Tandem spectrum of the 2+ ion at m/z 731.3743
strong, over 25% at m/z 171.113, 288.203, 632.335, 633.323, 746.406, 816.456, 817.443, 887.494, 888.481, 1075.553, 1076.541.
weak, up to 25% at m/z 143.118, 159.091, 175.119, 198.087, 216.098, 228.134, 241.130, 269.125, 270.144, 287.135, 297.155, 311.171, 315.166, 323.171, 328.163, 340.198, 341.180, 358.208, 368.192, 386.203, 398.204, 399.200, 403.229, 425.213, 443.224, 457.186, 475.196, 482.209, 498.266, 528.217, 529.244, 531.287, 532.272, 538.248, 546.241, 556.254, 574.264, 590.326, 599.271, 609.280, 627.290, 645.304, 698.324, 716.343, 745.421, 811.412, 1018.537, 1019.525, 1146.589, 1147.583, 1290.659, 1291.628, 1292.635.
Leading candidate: VAGSAGMAALTQ[+0.9840]DIR (prob. 0.85); something else (prob. 0.15)
Mods: deamidation on Q12
Monoisotopic mass: 1460.7293 Da
Precursor error: +3.2 ppm
Explained intensity: 67%
Protein: Transferrin receptor protein 2 (TFR2, Q9UP52)
Order taken from the database: V1-A2
Interpreted peaks: y1 (175.119), y2 (288.203), y3 (403.229), y4 (532.272), y5 (633.323), y6 (746.406), y7 (817.443), y8 (888.481), y9 (1019.525), y10 (1076.541), y11 (1147.583), y13 (1291.628), b2 (171.113), b3 (228.134), b4 (315.166), b5 (386.203), b6 (443.224), b7 (574.264), b8 (645.304), b9 (716.343), b4-H2O (297.155), b5-H2O (368.192), b6-H2O (425.213), b7-H2O (556.254), b8-H2O (627.290), b9-H2O (698.324), b10-H2O (811.412), a2 (143.118), a5 (358.208), int(AGS-H2O) (198.087), int(AGS) (216.098), int(AGSA) (287.135), y13 13C (1292.635)

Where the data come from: Taxonomy: Homo sapiens. Proteolysis was carried out with trypsin. Ions fragmented via HCD.